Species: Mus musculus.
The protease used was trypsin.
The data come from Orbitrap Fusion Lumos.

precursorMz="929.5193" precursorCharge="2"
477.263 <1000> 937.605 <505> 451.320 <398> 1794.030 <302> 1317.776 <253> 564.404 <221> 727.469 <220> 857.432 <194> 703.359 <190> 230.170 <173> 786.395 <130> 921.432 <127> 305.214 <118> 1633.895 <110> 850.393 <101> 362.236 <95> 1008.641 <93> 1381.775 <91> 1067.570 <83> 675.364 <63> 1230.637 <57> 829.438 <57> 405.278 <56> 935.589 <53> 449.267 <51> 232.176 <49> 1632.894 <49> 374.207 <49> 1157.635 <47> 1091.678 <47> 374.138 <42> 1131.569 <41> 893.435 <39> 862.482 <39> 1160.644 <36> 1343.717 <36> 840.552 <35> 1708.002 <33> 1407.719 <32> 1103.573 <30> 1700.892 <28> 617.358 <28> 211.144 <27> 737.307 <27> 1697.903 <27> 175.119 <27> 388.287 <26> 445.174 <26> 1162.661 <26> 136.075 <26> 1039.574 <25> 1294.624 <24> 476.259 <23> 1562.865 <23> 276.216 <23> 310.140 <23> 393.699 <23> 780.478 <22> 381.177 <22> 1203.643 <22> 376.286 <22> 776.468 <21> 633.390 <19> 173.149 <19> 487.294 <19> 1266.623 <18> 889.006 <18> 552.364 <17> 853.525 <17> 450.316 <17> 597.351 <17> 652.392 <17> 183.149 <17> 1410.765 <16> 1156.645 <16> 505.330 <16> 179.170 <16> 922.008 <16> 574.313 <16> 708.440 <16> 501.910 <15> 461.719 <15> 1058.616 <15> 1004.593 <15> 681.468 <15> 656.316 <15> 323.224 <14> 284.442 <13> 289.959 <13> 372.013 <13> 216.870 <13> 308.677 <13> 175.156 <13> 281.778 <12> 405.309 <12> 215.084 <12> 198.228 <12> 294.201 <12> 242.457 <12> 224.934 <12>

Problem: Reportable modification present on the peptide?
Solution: Yes, list a TMTpro tag on the N-terminus, oxidation on M5 and a TMTpro tag on K11.

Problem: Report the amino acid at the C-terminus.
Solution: K, that is, lysine.

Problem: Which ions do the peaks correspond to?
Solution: 451.320 y1, 564.404 y2, 727.469 y3, 840.552 y4, 937.605 y5, 1008.641 y6, 1381.775 y9, 362.236 b1, 477.263 b2, 574.313 b3, 703.359 b4, 850.393 b5, 921.432 b6, 1131.569 b8, 1294.624 b9, 1407.719 b10, 1091.678 y7-CH4SO, 1317.776 y9-CH4SO, 786.395 b5-CH4SO, 857.432 b6-CH4SO, 1067.570 b8-CH4SO, 1230.637 b9-CH4SO, 1343.717 b10-CH4SO, 449.267 a2, 675.364 a4, 893.435 a6, 1103.573 a8, 183.149 int. PL-CO, 211.144 int. PL, 374.138 int. PEM(ox), 374.207 int. PLY, 445.174 int. PEM(ox)A, 487.294 int. PLYL, 136.075 Imm-Y, 305.214 whole tag

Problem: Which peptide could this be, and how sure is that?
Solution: (tmtpro)-GDPEM(ox)APLYLK(tmtpro)
Posterior probability: 99%
Not ruled out: -

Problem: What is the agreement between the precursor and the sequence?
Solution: +2.0 ppm, based on a calculated m/z of 929.5174.

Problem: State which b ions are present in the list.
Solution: b1, b2, b3, b4, b5, b6, b8, b9 and b10.

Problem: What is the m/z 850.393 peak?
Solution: m/z 850.393: b5, the first 5 residues (GDPEM), charge 1+.

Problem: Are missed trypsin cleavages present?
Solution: Zero.